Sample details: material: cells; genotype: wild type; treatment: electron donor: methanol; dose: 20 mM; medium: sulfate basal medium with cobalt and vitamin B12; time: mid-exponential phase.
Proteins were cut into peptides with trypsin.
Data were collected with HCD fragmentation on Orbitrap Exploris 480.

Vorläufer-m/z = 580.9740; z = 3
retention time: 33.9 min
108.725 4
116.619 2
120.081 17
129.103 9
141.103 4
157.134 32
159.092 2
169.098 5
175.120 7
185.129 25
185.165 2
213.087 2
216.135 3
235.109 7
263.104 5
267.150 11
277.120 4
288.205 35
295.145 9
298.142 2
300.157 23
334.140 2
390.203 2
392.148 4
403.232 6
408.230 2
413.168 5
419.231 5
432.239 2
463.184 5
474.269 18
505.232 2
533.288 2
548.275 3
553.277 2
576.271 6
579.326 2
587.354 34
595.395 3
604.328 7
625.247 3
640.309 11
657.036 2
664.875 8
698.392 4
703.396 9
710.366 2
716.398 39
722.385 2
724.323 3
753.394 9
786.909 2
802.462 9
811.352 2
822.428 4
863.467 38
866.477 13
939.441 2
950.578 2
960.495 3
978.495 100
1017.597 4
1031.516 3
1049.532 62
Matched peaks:
* 175.120 = y1
* 533.288 = y4
* 267.150 = y4(2+)
* 604.328 = y5
* 703.396 = y6
* 802.462 = y7
* 1017.597 = y9
* 664.875 = y12(2+)
* 722.385 = y13(2+)
* 786.909 = y14(2+)
* 822.428 = y15(2+)
* 169.098 = b2
* 298.142 = b3
* 413.168 = b4
* 625.247 = b6
* 724.323 = b7
* 811.352 = b8
* 939.441 = b9
* 141.103 = a2
Best hit: PAEDPDVSKVVAQVMR (0.90)
Mods: none; Formula: C74H125N21O25S; Theoretical neutral mass: 1739.8876 Da; Mass error: +7.2 ppm; Explained intensity: 14%; Backbone bonds with an ion: 12 of 15; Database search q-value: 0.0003; From protein: Dihydrolipoyl dehydrogenase (C3Y92_06225, A0A4P6HIH4); Observed mass: 1739.900 Da; Peptide ends: one end was not made by the enzyme